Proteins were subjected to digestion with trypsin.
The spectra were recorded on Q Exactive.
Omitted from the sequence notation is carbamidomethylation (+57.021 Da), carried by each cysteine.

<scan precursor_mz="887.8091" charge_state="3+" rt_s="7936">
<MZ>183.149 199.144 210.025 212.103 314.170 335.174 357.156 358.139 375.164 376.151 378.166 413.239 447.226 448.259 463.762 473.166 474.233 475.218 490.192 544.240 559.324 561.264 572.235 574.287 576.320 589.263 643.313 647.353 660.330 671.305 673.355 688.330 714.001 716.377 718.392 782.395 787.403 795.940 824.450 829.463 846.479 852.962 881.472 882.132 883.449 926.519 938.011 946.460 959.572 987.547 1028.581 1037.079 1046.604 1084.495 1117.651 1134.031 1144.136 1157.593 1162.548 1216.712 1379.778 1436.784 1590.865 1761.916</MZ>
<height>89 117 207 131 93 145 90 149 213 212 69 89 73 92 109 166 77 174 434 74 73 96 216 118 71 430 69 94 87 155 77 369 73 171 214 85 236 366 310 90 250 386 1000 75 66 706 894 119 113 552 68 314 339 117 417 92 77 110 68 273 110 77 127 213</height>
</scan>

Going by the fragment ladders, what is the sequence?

Precursor (3+) at m/z 887.8091: neutral mass 2660.405 Da.

Reading the y ions from the C-terminus, with water plus a proton (19.018) as the start:
y 335.174: +316.156 = an unassigned stretch
y 448.259: +113.085 = L/I
y 576.320: +128.061 = Q
y 647.353: +71.033 = A
y 718.392: +71.039 = A
y 846.479: +128.087 = K
y 959.572: +113.093 = L/I
y 1046.604: +87.032 = S
y 1117.651: +71.047 = A
y 1216.712: +99.061 = V
y 1379.778: +163.066 = Y
y 1436.784: +57.006 = G
y 1590.865: +154.081 = a gap that may be G + P (this step gives no order)
y 1761.916: +171.051 = a gap that may be G + N (this step gives no order)
Subtracting the last y ion from MH+: 899.50 = an unassigned stretch

Start at 1.007 (a proton) and follow the b series from the N-terminus:
b2 212.103: +211.096 = a gap that may be N + P (this step gives no order)
b3 375.164: +163.061 = Y
b4 490.192: +115.028 = D
b5 589.263: +99.071 = V
b6 688.330: +99.067 = V
b7 787.403: +99.073 = V

Across the two ladders, b 787.403 to the complement of y 1761.916: 113.10 = L/I

That gives [211.096]YDVVVL[171.051][154.081]GYVASLKAAQL[316.156]; these steps do not settle the rest. Mass does not tell L from I, so L stands for either.

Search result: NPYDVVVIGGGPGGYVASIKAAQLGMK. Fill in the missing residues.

NP weighs 211.096, for the gap of 211.096.
GGG weighs 171.064, for the gap of 171.051.
PG weighs 154.074, for the gap of 154.081.
GMK weighs 316.157, for the gap of 316.156.
Total: 2660.400 Da calculated, 2660.405 Da from the precursor.

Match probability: 99%
Identified fragments: 199.144 [internal-VV] | 212.103 [b(2)] | 314.170 [internal-DVV] | 335.174 [y(3)] | 357.156 [b(3)-H2O] | 358.139 [b(3)-NH3] | 375.164 [b(3)] | 376.151 [internal-PYD] | 378.166 [internal-YDV] | 413.239 [internal-DVVV] | 448.259 [y(4)] | 473.166 [b(4)-NH3] | 474.233 [internal-PGGYV] | 475.218 [internal-PYDV] | 490.192 [b(4)] | 559.324 [y(11)²⁺] | 561.264 [a(5)] | 572.235 [b(5)-NH3] | 574.287 [internal-PYDVV] | 576.320 [y(5)] | 589.263 [b(5)] | 647.353 [y(6)] | 671.305 [b(6)-NH3] | 673.355 [internal-PYDVVV] | 688.330 [b(6)] | 718.392 [y(7)] | 787.403 [b(7)] | 795.940 [y(16)²⁺] | 824.450 [y(17)²⁺] | 829.463 [y(8)-NH3] | 846.479 [y(8)] | 852.962 [y(18)²⁺] | 881.472 [y(19)²⁺] | 882.132 [precursor-NH3³⁺] | 883.449 [b(8)-NH3] | 938.011 [y(20)²⁺] | 959.572 [y(9)] | 987.547 [y(21)²⁺] | 1028.581 [y(10)-H2O] | 1037.079 [y(22)²⁺] | 1046.604 [y(10)] | 1117.651 [y(11)] | 1144.136 [y(24)²⁺] | 1216.712 [y(12)] | 1379.778 [y(13)] | 1436.784 [y(14)] | 1590.865 [y(16)] | 1761.916 [y(19)]